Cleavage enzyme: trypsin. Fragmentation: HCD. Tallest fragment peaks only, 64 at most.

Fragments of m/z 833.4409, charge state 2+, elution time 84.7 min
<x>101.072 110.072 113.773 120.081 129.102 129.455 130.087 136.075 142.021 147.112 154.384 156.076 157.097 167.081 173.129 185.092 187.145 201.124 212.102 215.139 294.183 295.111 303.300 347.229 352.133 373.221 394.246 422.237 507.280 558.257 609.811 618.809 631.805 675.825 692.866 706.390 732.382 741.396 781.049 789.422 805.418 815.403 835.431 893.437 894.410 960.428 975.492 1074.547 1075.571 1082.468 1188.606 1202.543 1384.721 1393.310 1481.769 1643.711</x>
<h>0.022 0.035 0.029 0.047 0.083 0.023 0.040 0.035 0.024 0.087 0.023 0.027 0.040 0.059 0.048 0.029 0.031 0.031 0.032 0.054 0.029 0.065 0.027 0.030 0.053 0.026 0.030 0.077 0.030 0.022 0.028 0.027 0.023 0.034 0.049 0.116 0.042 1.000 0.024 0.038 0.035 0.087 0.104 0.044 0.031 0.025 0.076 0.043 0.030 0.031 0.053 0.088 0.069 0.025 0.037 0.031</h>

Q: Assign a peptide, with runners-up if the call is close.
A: PSPPVNVDAAEIETVK
Probability correct: 99%
Alternatives: none

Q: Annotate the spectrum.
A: 129.102 [y(1)-H2O]; 130.087 [y(1)-NH3]; 147.112 [y(1)]; 157.097 [a(2)]; 167.081 [b(2)-H2O]; 173.129 [TV-CO internal]; 185.092 [b(2)]; 201.124 [TV internal]; 294.183 [PPV internal]; 347.229 [y(3)]; 692.866 [y(13)(2+)]; 732.382 [y(14)-H2O(2+)]; 741.396 [y(14)(2+)]; 789.422 [y(7)]; 975.492 [y(9)]; 1074.547 [y(10)]; 1188.606 [y(11)]; 1384.721 [y(13)]; 1481.769 [y(14)]

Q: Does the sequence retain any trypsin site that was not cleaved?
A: None.